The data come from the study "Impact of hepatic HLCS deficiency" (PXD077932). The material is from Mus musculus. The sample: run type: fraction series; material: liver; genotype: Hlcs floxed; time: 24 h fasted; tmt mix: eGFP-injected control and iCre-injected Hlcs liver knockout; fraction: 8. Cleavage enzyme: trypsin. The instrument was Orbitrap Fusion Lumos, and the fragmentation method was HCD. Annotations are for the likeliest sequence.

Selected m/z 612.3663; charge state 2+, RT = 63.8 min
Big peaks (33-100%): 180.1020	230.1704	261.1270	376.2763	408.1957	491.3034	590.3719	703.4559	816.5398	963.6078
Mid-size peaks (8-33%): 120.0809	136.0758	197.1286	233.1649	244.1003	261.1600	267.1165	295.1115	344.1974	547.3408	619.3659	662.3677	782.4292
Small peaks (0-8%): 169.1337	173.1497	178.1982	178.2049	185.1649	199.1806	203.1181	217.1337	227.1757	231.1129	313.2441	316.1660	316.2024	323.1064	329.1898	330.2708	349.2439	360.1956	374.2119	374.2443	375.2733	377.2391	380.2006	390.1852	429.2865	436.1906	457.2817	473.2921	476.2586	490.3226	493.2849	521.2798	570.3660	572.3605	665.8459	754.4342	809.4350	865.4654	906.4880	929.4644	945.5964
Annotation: 120.0809 [immonium F]; 197.1286 [b2-64]; 199.1806 [internal LL-28]; 227.1757 [internal LL]; 230.1704 [intact tag]; 233.1649 [internal FL-28]; 261.1270 [b2]; 261.1600 [internal FL]; 267.1165 [internal M(+15.99)F-28]; 295.1115 [internal M(+15.99)F]; 344.1974 [b3-64]; 374.2443 [internal FLL]; 376.2763 [y1]; 380.2006 [a3]; 390.1852 [b3-18]; 408.1957 [b3]; 457.2817 [b4-64]; 473.2921 [y2-18]; 491.3034 [y2]; 493.2849 [a4]; 521.2798 [b4]; 570.3660 [b5-64]; 572.3605 [y3-18]; 590.3719 [y3]; 703.4559 [y4]; 816.5398 [y5]; 945.5964 [y6-18]; 963.6078 [y6]
Call: IM(+15.99)FLLVDK(+229.16) (99%)
Modifications: oxidation on M2 and a TMT 6/10/11-plex tag on K8; Molecular formula: C55[13C]4H99N10[15N]O14S; Calculated mass: 1222.7198 Da; Mass error: -1.4 ppm; Share of listed intensity explained: 72%; Backbone bonds with an ion: 6 of 7; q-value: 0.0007; From protein: Na(+)/H(+) exchange regulatory cofactor NHE-RF3 (Pdzk1, Q9JIL4); Protein positions: 207-214; Species: Mus musculus; Observed mass: 1222.718 Da